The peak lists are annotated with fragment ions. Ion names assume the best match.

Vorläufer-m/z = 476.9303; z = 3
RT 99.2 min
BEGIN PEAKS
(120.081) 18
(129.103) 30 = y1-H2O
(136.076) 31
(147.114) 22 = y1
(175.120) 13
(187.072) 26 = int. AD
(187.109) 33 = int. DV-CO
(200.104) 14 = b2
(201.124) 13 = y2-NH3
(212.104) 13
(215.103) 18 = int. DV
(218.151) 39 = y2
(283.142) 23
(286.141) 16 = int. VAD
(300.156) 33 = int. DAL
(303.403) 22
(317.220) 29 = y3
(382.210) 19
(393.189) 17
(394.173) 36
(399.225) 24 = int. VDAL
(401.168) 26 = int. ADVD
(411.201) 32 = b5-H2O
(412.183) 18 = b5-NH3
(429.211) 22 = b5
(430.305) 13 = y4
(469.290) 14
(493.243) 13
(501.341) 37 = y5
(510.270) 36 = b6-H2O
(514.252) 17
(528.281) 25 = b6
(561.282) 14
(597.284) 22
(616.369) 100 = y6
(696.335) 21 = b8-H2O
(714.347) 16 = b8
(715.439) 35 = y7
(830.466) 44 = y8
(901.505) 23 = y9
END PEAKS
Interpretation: QAGATVADVDALVAK
How sure: 99%
Modified residues: none
Elemental formula: C61H105N17O22
Precursor error: +4.9 ppm
Matched intensity: 73%
Backbone bonds with an ion: 11 of 14
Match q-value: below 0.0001
From protein: Electron transfer flavoprotein subunit beta (Etfb, Q8MR58)
Location: 233-247
Protein's organism: Drosophila melanogaster
Residues the ladder does not order: Q1-A2, G3-T5

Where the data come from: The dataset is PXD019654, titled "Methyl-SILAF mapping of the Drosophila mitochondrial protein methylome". organism=Drosophila melanogaster. Digestion enzyme: trypsin. Fragmented using HCD.